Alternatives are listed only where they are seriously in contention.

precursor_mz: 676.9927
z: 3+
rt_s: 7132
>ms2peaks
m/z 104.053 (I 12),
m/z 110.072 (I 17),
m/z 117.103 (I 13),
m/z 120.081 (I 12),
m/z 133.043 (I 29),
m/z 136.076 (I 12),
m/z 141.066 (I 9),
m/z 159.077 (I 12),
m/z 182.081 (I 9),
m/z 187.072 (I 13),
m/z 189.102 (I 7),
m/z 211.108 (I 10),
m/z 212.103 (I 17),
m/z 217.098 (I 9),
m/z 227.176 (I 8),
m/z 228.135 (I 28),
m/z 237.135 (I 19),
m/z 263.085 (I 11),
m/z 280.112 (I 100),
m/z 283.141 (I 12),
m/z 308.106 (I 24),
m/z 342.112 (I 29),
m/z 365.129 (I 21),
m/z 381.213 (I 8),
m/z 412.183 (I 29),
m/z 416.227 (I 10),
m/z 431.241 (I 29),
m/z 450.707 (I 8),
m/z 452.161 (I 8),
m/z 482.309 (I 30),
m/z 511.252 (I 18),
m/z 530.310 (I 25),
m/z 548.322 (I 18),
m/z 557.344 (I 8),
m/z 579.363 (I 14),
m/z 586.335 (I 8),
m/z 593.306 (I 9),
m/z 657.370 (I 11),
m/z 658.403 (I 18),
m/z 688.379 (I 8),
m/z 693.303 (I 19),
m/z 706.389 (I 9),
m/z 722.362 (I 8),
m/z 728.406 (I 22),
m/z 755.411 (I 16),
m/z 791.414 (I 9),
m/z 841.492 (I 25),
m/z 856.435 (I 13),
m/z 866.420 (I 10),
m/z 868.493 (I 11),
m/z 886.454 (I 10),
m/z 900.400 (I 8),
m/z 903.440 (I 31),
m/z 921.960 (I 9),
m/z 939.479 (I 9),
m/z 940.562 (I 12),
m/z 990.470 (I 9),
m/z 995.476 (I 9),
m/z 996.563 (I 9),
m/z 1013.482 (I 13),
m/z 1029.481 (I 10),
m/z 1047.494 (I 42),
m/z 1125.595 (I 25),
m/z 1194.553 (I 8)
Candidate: GEMMDLQH[Carbamidomethyl]GSLFLQTHK
Est. probability: 0.15
Alternatives: GEMMDLQHGSLFLQTH[Carbamidomethyl]K - 0.15
Peak identities, taking the likeliest candidate:
104.053  imm M
110.072  imm H
120.081  imm F
159.077  a2
187.072  b2
693.303  b12-H2O²⁺
755.411  y6-H2O
856.435  y14²⁺
868.493  y7-H2O
921.960  y15²⁺

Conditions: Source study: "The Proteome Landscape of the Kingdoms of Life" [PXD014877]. Sample details: organism: Gallus gallus; fraction: high-pH fraction 7. Cleavage enzyme: trypsin. The instrument in this experiment was Q Exactive; ions were fragmented by HCD.